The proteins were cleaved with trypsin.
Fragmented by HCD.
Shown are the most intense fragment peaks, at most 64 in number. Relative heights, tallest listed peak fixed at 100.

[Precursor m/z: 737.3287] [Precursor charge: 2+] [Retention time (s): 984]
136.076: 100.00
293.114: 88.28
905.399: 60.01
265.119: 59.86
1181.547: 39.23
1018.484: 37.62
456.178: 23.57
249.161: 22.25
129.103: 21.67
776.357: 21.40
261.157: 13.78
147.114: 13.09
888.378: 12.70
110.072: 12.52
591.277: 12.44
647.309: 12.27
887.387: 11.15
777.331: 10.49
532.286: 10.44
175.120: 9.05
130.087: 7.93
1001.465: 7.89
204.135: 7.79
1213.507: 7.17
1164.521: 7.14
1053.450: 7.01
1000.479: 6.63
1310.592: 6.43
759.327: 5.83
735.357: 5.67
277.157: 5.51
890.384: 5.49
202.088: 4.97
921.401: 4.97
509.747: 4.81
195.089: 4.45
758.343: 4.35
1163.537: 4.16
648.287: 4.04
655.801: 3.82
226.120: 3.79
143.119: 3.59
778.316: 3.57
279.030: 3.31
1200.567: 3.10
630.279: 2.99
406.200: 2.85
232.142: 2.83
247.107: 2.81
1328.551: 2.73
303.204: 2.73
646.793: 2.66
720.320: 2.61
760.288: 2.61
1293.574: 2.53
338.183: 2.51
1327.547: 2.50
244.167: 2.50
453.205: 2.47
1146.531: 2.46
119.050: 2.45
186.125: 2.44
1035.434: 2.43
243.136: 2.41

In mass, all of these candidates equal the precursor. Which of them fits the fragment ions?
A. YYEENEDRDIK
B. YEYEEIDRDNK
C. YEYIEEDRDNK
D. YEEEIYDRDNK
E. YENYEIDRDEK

Answer: C (YEYIEEDRDNK). The matched b and y ions number 7 for A, 14 for B, 17 for C, 11 for D and 7 for E.

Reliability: firm
Peak assignments:
147.114  y1
261.157  y2
532.286  y4
647.309  y5
776.357  y6
905.399  y7
453.205  y7++
1018.484  y8
509.747  y8++
1181.547  y9
591.277  y9++
1310.592  y10
655.801  y10++
293.114  b2
456.178  b3
1213.507  b9
1327.547  b10
129.103  y1-H2O
130.087  y1-NH3
758.343  y6-H2O
759.327  y6-NH3
887.387  y7-H2O
888.378  y7-NH3
1000.479  y8-H2O
1001.465  y8-NH3
1163.537  y9-H2O
1164.521  y9-NH3
1293.574  y10-NH3
646.793  y10-H2O++
265.119  a2
243.136  IE internal
249.161  YI-CO internal
277.157  YI internal
406.200  EYI internal
136.076  Y immonium
1328.551  b10 M+1